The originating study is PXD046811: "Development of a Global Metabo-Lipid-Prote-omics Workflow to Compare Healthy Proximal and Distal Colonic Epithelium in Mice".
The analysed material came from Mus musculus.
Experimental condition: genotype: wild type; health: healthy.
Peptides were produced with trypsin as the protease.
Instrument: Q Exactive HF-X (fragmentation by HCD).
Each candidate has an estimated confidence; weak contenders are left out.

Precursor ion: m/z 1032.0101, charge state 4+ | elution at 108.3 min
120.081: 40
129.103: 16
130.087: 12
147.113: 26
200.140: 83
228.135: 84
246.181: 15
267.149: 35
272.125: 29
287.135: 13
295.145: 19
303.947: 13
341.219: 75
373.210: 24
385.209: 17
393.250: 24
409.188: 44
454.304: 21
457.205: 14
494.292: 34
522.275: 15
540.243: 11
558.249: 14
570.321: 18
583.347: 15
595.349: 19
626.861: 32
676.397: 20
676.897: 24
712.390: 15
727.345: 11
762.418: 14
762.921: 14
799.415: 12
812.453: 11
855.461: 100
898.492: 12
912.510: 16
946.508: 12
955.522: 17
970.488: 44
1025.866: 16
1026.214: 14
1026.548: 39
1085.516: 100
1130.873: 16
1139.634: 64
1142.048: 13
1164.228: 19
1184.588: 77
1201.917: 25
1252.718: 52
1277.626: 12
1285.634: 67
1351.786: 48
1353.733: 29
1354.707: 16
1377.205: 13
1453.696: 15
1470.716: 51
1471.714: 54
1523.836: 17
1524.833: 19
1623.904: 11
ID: FFNILTTNTDGKTEFISSMEGFKYPVYAVQWHPEK 60%; alternatively something else 40%
Observed mass: 4124.011 Da
Peak identities: y_1 147.113, y_3 373.210, y_19++ 1142.048, y_30+++ 1164.228, y_31+++ 1201.917, y_33+++ 1277.626, b_2 295.145, b_3 409.188, b_4 522.275, y_1-H2O 129.103, y_1-NH3 130.087, y_25-H2O++ 1470.716, a_2 267.149, immonium F 120.081
Looks chimeric with: NIILEEGKEILVGDVGQTVDDPYTTFVK (3+, m/z 1031.54): b_2 228.135, y_2 246.181, b_3 341.219, y_3 393.250, b_4 454.304, b_5 583.347, y_5 595.349, b_6 712.390, y_7 855.461, y_8 970.488, b_9 1026.548, y_9 1085.516, b_10 1139.634, y_10 1184.588, b_11 1252.718, y_11 1285.634, b_12 1351.786, b_14 1523.836